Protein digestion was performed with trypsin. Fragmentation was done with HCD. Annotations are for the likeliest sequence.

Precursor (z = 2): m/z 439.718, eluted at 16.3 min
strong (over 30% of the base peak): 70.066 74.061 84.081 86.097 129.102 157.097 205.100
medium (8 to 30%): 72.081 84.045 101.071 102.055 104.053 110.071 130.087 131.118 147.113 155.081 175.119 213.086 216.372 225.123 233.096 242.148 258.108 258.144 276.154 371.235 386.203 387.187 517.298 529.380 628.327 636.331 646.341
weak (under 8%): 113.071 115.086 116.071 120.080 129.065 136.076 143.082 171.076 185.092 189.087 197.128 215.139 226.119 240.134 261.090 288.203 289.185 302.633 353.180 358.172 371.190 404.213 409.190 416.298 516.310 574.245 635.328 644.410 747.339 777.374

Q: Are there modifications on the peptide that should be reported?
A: Modifications to report: none.

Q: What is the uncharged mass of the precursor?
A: 877.421 Da, obtained as 2 × (m/z − 1.00728).

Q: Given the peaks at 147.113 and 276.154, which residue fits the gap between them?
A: The spacing comes out at 129.041. That corresponds to glutamate (E), residue mass 129.043.

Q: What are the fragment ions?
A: 86.097 -> imm L/I; 205.100 -> a(2); 129.102 -> y(1)-H2O; 74.061 -> a(1); 84.081 -> imm K-NH3; 646.341 -> y(5); 101.071 -> imm Q; 147.113 -> y(1); 84.045 -> imm E-H2O; 387.187 -> y(3)-NH3; 517.298 -> y(4); 233.096 -> b(2); 104.053 -> imm M; 130.087 -> y(1)-NH3; 276.154 -> y(2); 386.203 -> y(3)-H2O; 258.144 -> y(2)-H2O; 628.327 -> y(5)-H2O; 102.055 -> imm E; 404.213 -> y(3); 353.180 -> int(EIQ-H2O); 371.190 -> int(EIQ); 777.374 -> y(6)

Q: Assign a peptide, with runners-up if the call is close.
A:
- TMEIQEK	0.99

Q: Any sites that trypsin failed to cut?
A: Zero missed sites.

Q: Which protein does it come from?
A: Calnexin (EmuJ_000875100, A0A068YFY2), residues 201 to 207.

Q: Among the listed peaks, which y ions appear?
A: y1, y2, y3, y4, y5 and y6.

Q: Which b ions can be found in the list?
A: b2.